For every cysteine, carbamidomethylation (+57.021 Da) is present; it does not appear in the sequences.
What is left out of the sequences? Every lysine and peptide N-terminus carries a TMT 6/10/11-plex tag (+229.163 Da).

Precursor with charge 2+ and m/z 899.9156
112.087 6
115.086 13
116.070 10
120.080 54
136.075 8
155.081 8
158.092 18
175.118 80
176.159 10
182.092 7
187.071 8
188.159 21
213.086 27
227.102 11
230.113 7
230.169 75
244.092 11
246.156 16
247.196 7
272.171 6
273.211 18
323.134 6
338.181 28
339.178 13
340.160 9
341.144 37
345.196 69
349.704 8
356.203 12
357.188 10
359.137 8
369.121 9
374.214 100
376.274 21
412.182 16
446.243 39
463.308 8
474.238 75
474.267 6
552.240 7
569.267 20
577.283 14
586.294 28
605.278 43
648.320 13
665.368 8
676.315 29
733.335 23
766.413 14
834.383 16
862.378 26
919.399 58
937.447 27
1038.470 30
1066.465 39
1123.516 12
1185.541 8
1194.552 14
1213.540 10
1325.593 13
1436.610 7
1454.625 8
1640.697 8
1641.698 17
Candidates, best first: {"DEMAGEGFFPDQAR": 0.99}
Mass error: -1.6 ppm
Share of listed intensity explained: 79%
Bond coverage: 12 of 13
From protein: Torsin-4A (TOR4A, Q9NXH8)
Taxon: Homo sapiens
Neutral mass: 1797.817 Da
Stretches of unproven order: P10-D11
Explained peaks:
112.087	imm. R-NH3
120.080	imm. F
158.092	y1-NH3
175.118	y1
187.071	internal GE
213.086	internal PD
230.169	cleaved tag
244.092	internal DQ
246.156	y2
341.144	internal PDQ
345.196	b1
356.203	y3-H2O
357.188	y3-NH3
374.214	y3
412.182	internal PDQA
446.243	a2
474.238	b2
569.267	y5-NH3
577.283	a3
586.294	y5
605.278	b3
648.320	a4
676.315	b4
733.335	b5
834.383	a6
862.378	b6
919.399	b7
937.447	y8
1038.470	a8
1066.465	b8
1123.516	y10
1185.541	a9
1194.552	y11
1213.540	b9
1325.593	y12
1436.610	y13-H2O
1454.625	y13

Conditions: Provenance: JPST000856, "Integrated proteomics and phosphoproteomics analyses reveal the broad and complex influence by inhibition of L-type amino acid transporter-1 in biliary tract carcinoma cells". Sample: Homo sapiens. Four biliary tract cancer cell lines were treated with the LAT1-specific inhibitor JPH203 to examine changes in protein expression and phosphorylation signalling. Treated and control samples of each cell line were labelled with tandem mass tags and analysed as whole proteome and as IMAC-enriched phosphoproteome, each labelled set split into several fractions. Sample conditions: strain: KKU-213; material: biliary tract cancer cells; extract: whole proteome. Proteolysis was carried out with trypsin. Acquisition was done on Q Exactive.